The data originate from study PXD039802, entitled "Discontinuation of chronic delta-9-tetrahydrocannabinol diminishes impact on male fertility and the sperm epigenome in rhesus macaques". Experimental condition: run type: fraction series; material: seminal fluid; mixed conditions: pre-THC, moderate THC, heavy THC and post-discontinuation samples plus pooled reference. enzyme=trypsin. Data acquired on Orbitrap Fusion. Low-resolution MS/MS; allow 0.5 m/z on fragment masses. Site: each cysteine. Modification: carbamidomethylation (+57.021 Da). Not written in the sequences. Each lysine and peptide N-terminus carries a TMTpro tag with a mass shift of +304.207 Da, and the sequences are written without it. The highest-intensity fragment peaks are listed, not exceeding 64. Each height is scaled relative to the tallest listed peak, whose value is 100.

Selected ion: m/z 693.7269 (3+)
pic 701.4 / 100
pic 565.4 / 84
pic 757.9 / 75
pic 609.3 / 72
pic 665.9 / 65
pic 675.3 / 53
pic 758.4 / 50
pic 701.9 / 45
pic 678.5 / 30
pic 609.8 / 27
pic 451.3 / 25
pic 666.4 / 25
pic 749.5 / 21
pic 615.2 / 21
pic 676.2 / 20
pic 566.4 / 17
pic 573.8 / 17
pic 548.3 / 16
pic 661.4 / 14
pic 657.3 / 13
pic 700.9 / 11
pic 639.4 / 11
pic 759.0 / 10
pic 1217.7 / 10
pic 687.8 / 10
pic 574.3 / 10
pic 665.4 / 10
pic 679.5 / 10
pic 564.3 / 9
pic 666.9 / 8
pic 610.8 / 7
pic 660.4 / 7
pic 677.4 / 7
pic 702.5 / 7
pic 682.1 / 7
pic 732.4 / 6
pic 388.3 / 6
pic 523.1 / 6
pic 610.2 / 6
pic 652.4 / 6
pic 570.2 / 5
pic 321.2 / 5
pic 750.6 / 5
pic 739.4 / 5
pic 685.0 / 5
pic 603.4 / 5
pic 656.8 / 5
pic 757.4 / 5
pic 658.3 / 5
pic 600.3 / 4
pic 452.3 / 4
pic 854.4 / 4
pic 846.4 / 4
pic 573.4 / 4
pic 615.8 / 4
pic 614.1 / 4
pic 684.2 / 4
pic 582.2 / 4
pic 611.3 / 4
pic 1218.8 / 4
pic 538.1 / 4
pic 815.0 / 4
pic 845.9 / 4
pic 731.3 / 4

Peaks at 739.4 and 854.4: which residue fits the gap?
gap=115.0; residue=aspartate (D); residue mass=115.0

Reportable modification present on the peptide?
None.

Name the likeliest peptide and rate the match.
GTIYDYEAIALNK - 0.99

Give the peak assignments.
451.3: y1 | 452.3: y1 M+1 | 548.3: y2-NH3 or a3 | 565.4: y2 | 566.4: y2 M+1 | 573.8: b7 2+ | 600.3: b8-H2O 2+ | 609.3: b8 2+ | 656.8: b9-H2O 2+ | 660.4: y3-H2O | 661.4: y3-NH3 | 665.9: b9 2+ | 678.5: y3 | 679.5: y3 M+1 | 687.8: p-H2O 3+ | 701.4: b10 2+ | 739.4: b4 | 749.5: y4 | 750.6: y4 M+1 | 757.9: b11 2+ | 815.0: b12 2+ | 854.4: b5 | 1217.7: b8 | 1218.8: b8 M+1

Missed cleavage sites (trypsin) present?
No.

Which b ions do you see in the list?
b4, b5, b7, b8, b9, b10, b11 and b12.

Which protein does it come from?
Glutathione peroxidase (GPX5, F6Q074), residues 38 to 50; the same sequence is also encoded elsewhere (other genes: 1).